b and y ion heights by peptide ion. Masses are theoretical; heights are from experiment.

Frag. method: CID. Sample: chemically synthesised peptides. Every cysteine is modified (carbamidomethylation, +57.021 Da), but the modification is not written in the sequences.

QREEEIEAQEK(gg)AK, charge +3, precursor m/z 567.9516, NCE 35
'207.6084': 2 = b3++
'218.1499': 14 = y2
'272.1297': 2 = b4++
'285.1670': 4 = b2
'295.1689': 4 = y4++
'336.6510': 10 = b5++
'359.1981': 9 = y5++
'393.1931': 26 = b6++
'394.7167': 48 = y6++
'414.2096': 6 = b3
'457.7143': 82 = b7++
'459.2380': 30 = y7++
'460.2878': 65 = y3
'493.2329': 42 = b8++
'515.7800': 27 = y8++
'543.2521': 40 = b4
'557.2622': 44 = b9++
'589.3304': 100 = y4
'621.7835': 30 = b10++
'644.8226': 5 = y10++
'672.2947': 68 = b5
'709.3439': 10 = y11++
'717.3890': 99 = y5
'742.8524': 42 = b11++
'778.3710': 44 = b12++
'785.3788': 59 = b6
'787.3945': 8 = y12++
'788.4261': 85 = y6
'914.4214': 48 = b7
'917.4687': 34 = y7
'985.4585': 19 = b8
'1030.5527': 2 = y8
'1113.5171': 4 = b9
'1242.5597': 1 = b10

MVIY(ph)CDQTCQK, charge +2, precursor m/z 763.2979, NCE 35
'231.1162': 4 = b2
'344.2002': 6 = b3
'390.1713': 2 = y6++
'435.2020': 8 = y3
'536.2497': 18 = y4
'587.2299': 15 = b4
'591.7014': 2 = y8++
'648.2435': 100 = y9++
'664.3083': 11 = y5
'697.7776': 9 = y10++
'747.2606': 11 = b5
'779.3352': 11 = y6
'862.2875': 8 = b6
'939.3659': 37 = y7
'990.3461': 11 = b7
'1091.3938': 5 = b8
'1182.3955': 49 = y8
'1251.4244': 3 = b9
'1295.4796': 21 = y9
'1379.4830': 4 = b10

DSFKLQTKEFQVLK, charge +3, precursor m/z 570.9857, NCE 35
'203.0663': 5 = b2
'244.1656': 4 = y4++
'260.1969': 12 = y2
'350.1347': 2 = b3
'359.2653': 9 = y3
'360.1898': 4 = b6++
'446.2686': 14 = y7++
'474.7611': 4 = b8++
'478.2296': 9 = b4
'487.3239': 11 = y4
'496.7924': 18 = y8++
'539.2824': 20 = b9++
'560.8217': 7 = y9++
'591.3137': 12 = b5
'612.8166': 4 = b10++
'617.3637': 63 = y10++
'634.3923': 43 = y5
'676.8459': 41 = b11++
'681.4112': 100 = y11++
'719.3723': 21 = b6
'726.3801': 30 = b12++
'754.9454': 61 = y12++
'763.4349': 77 = y6
'782.9221': 20 = b13++
'798.4614': 9 = y13++
'820.4199': 14 = b7
'891.5298': 9 = y7
'948.5149': 5 = b8
'992.5775': 9 = y8